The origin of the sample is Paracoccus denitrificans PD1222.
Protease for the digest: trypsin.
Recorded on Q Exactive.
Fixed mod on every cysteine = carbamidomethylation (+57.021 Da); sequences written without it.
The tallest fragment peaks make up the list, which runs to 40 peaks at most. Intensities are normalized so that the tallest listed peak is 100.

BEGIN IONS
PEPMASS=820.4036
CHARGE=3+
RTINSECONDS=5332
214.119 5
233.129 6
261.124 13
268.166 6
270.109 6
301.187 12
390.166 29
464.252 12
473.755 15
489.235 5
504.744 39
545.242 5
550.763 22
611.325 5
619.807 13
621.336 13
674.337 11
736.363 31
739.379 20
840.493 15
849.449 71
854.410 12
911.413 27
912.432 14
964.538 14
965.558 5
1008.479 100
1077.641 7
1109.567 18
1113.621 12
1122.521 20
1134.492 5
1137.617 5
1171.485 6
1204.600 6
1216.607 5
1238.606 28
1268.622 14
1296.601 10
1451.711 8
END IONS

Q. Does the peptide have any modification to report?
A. The answer is no.

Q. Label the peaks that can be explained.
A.
301.187,y_3 +GPK
464.252,y_4 +Y
611.325,y_5 +F
739.379,y_7 +GA
854.410,y_8 +D
1008.479,y_10 +PG
504.744,y_10²⁺
1122.521,y_11 +N
621.336,b_6
736.363,b_7 +D
849.449,b_8 +L
473.755,b_9²⁺ +P
1109.567,b_10 +Y
1238.606,b_11 +E
619.807,b_11²⁺
1451.711,b_13 +VN
214.119,internal VN
233.129,internal PY-CO
261.124,internal PY
270.109,internal PGD
390.166,internal PYE
489.235,internal DLPY

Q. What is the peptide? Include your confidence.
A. GAIEHLDLPYEVNPGDGAFYGPK
Probability correct: 0.99

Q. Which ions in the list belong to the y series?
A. y3, y4, y5, y7, y8, y10 and y11.